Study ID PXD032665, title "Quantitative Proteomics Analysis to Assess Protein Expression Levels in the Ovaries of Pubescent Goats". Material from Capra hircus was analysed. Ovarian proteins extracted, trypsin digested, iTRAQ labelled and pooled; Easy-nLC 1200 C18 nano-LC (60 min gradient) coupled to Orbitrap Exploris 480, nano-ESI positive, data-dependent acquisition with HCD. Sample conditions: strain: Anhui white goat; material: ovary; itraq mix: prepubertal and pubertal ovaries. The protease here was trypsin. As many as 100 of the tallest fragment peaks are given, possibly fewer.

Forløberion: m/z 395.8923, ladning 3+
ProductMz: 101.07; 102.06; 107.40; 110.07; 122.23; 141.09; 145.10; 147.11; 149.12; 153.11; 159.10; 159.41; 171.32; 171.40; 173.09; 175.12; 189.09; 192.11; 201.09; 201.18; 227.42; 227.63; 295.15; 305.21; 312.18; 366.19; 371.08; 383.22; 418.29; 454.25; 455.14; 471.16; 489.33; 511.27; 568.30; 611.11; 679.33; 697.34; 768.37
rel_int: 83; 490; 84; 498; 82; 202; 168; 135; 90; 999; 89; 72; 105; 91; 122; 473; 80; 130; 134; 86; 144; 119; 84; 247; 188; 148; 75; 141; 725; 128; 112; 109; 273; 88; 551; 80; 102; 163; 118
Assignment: [+304.2054]-IAEGGAAHR, very strong, 99%
PTMs: an iTRAQ 8-plex tag on the N-terminus
Formula: C43[13C]7H84N17[15N]O15
Mass error: -1.5 ppm
Intensity explained: 63%
Cleavages seen: 8 of 8
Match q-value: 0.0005
Precursor neutral mass: 1184.655 Da
Stretches of unproven order: none
Peak annotations:
| m/z | ion |
|---|---|
| 175.12 | y1 |
| 312.18 | y2 |
| 383.22 | y3 |
| 192.11 | y3++ |
| 454.25 | y4 |
| 227.63 | y4++ |
| 511.27 | y5 |
| 568.30 | y6 |
| 697.34 | y7 |
| 768.37 | y8 |
| 418.29 | b1 |
| 489.33 | b2 |
| 295.15 | y2-NH3 |
| 366.19 | y3-NH3 |
| 679.33 | y7-H2O |
| 173.09 | int(AE-CO) |
| 201.09 | int(AE) |
| 102.06 | imm(E) |
| 110.07 | imm(H) |
| 305.21 | intact tag |